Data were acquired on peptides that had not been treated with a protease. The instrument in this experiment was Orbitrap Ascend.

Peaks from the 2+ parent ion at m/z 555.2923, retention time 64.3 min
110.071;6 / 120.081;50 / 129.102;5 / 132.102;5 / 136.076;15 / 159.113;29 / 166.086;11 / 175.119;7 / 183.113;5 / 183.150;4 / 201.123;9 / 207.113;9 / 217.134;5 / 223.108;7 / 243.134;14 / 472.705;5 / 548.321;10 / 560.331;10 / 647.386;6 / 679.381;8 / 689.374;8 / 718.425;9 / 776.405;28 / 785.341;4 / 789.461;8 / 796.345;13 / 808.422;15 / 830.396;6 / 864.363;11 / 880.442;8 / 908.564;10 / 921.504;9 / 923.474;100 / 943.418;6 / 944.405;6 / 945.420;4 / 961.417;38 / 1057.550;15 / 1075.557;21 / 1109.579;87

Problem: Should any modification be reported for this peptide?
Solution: No, nothing to report.

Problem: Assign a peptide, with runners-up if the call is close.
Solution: SVFSEAWKR
Probability: 90%
Competing matches: SVFSMAARQL (10%)

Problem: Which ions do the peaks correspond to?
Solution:
  120.081 immonium F
  159.113 a2
  175.119 y1
  560.331 y4
  689.374 y5
  776.405 y6
  923.474 y7
  1109.579 precursor

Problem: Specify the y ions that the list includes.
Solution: y1, y4, y5, y6 and y7.

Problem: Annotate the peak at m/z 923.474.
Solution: m/z 923.474 corresponds to y7, i.e. the last 7 residues (FSEAWKR), charge 1+.